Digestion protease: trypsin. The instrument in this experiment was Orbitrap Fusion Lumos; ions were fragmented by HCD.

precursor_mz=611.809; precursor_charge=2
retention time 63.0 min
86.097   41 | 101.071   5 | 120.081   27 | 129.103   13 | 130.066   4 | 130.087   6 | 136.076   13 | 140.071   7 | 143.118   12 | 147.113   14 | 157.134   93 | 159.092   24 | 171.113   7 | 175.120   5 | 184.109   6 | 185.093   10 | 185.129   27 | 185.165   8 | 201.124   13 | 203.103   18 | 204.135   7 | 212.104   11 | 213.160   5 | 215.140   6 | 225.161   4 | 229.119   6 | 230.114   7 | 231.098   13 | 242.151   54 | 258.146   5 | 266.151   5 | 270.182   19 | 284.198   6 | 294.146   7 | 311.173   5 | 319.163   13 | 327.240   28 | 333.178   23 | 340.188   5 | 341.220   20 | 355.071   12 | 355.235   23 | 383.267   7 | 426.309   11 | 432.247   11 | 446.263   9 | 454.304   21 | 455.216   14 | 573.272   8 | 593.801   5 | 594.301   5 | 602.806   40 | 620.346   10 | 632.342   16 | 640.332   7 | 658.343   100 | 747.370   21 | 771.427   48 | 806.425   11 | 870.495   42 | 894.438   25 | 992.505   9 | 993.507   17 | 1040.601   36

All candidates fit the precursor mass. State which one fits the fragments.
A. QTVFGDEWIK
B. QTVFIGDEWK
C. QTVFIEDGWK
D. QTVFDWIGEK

D.

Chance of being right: 99%
Peak identities: {"86.10": "imm. L/I", "101.07": "a1", "120.08": "imm. F", "129.10": "y1-H2O", "130.09": "y1-NH3", "147.11": "y1", "159.09": "imm. W", "212.10": "b2-H2O", "230.11": "b2", "258.15": "y2-H2O", "311.17": "b3-H2O", "333.18": "y3", "446.26": "y4", "573.27": "b5-H2O", "602.81": "p-H2O 2+", "632.34": "y5", "747.37": "y6", "894.44": "y7", "993.51": "y8"}